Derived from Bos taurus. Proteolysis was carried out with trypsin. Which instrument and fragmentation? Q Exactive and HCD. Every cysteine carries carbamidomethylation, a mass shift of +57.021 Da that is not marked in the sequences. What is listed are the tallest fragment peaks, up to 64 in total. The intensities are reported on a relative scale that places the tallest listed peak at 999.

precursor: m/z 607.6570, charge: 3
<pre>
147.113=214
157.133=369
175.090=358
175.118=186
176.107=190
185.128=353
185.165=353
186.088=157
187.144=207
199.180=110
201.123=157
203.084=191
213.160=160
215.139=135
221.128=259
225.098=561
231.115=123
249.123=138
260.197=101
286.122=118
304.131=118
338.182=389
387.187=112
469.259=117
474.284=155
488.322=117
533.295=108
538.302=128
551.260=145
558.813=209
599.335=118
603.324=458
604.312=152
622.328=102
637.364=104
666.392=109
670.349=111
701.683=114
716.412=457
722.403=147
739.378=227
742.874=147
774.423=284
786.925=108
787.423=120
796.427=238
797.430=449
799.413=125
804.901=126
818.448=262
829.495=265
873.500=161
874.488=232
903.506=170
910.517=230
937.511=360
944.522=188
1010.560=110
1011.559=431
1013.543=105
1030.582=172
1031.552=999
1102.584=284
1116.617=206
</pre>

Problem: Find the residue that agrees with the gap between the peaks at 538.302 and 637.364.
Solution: The gap comes to 99.062. The residue that fits is valine (V), residue mass 99.068.

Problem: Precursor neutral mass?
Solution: That works out to 1819.949 Da: (m/z − 1.00728) × 3.

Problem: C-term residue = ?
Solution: Residue: arginine (R).

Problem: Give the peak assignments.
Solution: 175.118 = y1, 338.182 = y2, 538.302 = y4, 637.364 = y5, 774.423 = y6, 873.500 = y7, 1116.617 = y10, 558.813 = y10^2, 722.403 = y13^2, 786.925 = y14^2, 249.123 = b2, 599.335 = y11-H2O^2, 231.115 = b2-H2O, 221.128 = a2, 787.423 = y14^2 iso1

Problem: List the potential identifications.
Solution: FTEDLVGSVVHVLSYR
How sure: very strong, 99%
Probable second peptide in the scan: LASDLLEWIR, 2+, precursor 608.34. Ions: 185.128 = b2, 387.187 = b4, 474.284 = y3, 603.324 = y4, 716.412 = y5, 829.495 = y6, 944.522 = y7, 1031.552 = y8, 1102.584 = y9